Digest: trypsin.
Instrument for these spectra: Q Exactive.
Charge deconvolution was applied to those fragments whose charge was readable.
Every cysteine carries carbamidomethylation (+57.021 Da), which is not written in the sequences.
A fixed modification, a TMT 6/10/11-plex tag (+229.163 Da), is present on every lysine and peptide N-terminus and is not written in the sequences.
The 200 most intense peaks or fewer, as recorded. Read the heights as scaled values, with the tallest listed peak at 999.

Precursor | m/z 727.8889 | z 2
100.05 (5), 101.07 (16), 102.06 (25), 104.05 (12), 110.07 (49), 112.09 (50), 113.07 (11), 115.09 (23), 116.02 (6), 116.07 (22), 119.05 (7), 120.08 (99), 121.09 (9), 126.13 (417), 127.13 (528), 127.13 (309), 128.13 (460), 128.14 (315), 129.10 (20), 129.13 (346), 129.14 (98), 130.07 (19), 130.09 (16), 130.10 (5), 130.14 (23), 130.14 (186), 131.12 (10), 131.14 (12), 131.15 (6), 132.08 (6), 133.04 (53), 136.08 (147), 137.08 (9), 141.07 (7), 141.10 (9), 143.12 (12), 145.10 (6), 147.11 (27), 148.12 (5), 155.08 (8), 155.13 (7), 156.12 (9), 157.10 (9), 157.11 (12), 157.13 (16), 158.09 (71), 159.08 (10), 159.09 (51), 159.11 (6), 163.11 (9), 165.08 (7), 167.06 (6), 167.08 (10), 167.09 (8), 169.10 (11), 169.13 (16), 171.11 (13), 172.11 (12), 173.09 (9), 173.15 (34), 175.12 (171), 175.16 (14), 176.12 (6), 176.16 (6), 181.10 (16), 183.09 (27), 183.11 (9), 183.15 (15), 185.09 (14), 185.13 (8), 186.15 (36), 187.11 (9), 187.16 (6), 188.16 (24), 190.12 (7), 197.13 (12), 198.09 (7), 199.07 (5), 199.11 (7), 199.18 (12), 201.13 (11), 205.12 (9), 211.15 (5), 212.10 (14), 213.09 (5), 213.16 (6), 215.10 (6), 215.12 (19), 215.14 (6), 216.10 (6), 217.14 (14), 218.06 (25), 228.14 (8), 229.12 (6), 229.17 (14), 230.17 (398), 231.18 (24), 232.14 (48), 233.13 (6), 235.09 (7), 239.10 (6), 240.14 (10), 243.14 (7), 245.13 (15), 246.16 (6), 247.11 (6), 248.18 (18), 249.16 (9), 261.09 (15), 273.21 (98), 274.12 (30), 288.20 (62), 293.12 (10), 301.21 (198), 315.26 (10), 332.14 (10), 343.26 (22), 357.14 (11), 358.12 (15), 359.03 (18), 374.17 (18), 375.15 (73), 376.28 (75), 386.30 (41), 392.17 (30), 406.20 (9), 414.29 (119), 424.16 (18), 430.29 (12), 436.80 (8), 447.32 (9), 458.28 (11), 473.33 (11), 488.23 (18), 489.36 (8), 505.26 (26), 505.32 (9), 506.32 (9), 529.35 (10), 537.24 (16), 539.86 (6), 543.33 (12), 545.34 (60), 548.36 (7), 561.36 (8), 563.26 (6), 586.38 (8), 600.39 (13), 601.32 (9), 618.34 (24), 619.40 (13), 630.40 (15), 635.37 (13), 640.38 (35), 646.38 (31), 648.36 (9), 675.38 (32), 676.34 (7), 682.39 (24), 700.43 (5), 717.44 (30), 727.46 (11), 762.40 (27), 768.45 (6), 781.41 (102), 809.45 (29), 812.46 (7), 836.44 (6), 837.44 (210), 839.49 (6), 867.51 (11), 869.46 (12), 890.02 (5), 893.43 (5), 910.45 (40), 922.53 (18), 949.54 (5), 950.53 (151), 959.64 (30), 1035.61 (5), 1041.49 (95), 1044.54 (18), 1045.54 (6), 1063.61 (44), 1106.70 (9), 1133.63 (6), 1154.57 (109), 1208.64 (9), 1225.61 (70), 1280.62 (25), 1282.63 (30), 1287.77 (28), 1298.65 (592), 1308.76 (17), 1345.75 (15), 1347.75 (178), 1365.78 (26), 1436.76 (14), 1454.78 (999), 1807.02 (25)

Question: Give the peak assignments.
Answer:
| m/z | ion |
|---|---|
| 175.12 | y1 +R |
| 232.14 | y2 +G |
| 392.17 | y3 +C |
| 505.26 | y4 +L |
| 618.34 | y5 +L |
| 781.41 | y6 +Y |
| 910.45 | y7 +E |
| 1041.49 | y8 +M |
| 1154.57 | y9 +L |
| 301.21 | b1 +A |
| 414.29 | b2 +L |
| 545.34 | b3 +M |
| 837.44 | b5 +EY |
| 950.53 | b6 +L |
| 1063.61 | b7 +L |
| 157.11 | y1-18 |
| 158.09 | y1-17 |
| 215.12 | y2-17 |
| 375.15 | y3-17 |
| 488.23 | y4-17 |
| 601.32 | y5-17 |
| 893.43 | y7-17 |
| 273.21 | a1 |
| 386.30 | a2 |
| 809.45 | a5 |
| 922.53 | a6 |
| 1035.61 | a7 |
| 1454.78 | parent |
| 374.17 | internal LME |
| 406.20 | internal EYL |
| 424.16 | internal MEY |
| 537.24 | internal LMEY |
| 102.06 | Imm-E |
| 104.05 | Imm-M |
| 112.09 | Imm-R-17 |
| 133.04 | Imm-C(cam) |
| 136.08 | Imm-Y |
| 230.17 | cleaved tag |
| 126.13 | reporter |
| 127.13 | reporter |
| 127.13 | reporter |
| 128.13 | reporter |
| 128.14 | reporter |
| 129.13 | reporter |
| 129.14 | reporter |
| 130.14 | reporter |
| 130.14 | reporter |
| 131.14 | reporter |
| 131.15 | reporter |
| 137.08 | Imm-Y+i |
| 176.12 | y1+i |
| 231.18 | cleaved tag+i |

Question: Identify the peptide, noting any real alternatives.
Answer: ALMEYLLCGR (secure, 99%)

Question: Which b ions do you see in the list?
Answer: b1, b2, b3, b5, b6 and b7.

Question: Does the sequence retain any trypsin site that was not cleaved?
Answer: No missed sites.